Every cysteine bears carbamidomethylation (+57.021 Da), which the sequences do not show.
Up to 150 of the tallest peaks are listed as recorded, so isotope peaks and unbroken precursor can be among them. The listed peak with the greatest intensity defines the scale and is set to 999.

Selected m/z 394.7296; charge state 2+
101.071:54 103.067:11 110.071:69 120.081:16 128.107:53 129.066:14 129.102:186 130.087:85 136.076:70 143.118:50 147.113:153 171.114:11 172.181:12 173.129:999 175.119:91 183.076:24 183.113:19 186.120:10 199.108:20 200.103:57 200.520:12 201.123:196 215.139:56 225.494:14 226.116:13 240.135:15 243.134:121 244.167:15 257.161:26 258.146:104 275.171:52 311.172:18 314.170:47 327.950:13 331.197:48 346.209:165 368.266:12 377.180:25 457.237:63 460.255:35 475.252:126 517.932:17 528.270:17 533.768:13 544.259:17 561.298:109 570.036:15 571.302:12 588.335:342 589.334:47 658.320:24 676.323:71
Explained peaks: 101.071 [immonium Q], 129.102 [y(1)-H2O], 130.087 [y(1)-NH3], 147.113 [y(1)], 173.129 [a(2)], 183.113 [b(2)-H2O], 200.103 [int(AQ)], 201.123 [b(2)], 215.139 [int(LE-CO)], 243.134 [int(LE)], 257.161 [y(2)-H2O], 258.146 [y(2)-NH3], 275.171 [y(2)], 314.170 [int(LEA)], 346.209 [y(3)], 457.237 [y(4)-H2O], 475.252 [y(4)], 588.335 [y(5)], 589.334 [y(5) isotope]
Suggested sequence: SLLEAQK [0.95]
Mods: none
Chemical formula: C34H61N9O12
Calculated mass: 787.4440 Da
Precursor mass error: +0.9 ppm
Cleavages seen: 5 of 6

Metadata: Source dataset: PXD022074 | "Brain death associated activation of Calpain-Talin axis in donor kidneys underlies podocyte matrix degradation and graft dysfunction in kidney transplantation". Organism of origin: Homo sapiens. Recorded for this sample: run type: fraction series; material: kidney cortex biopsy, pooled; fraction: gel slice 10. Proteins were subjected to digestion with trypsin. Spectra were acquired on Q Exactive HF.